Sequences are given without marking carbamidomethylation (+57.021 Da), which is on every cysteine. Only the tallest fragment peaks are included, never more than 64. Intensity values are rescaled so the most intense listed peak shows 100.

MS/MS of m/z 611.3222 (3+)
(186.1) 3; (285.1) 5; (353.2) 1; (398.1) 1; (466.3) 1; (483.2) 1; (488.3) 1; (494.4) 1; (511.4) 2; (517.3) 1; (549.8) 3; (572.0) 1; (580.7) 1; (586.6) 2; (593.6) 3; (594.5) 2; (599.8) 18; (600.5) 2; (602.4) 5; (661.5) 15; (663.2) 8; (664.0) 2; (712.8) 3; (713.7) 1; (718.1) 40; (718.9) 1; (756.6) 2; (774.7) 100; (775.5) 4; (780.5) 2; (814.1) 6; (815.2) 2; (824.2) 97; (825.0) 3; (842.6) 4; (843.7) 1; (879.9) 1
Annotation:
661.5: y11(2+)
718.1: y12(2+)
774.7: y13(2+)
824.2: y14(2+)
549.8: y14(3+)
186.1: b2
285.1: b3
511.4: b5
Best match: GQVLINNEKDLQEGFK
Conf.: strong, 90%
Modifications: none
Error: -1.5 ppm
Matched intensity: 76%
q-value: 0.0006
Precursor neutral mass: 1830.945 Da

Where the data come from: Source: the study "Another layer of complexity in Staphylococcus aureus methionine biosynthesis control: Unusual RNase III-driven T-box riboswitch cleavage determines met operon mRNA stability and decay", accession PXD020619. Sample source (organism): Staphylococcus aureus subsp. aureus str. Newman. enzyme=trypsin. Peptides were fragmented with CID. Low-resolution MS/MS; allow 0.5 m/z on fragment masses.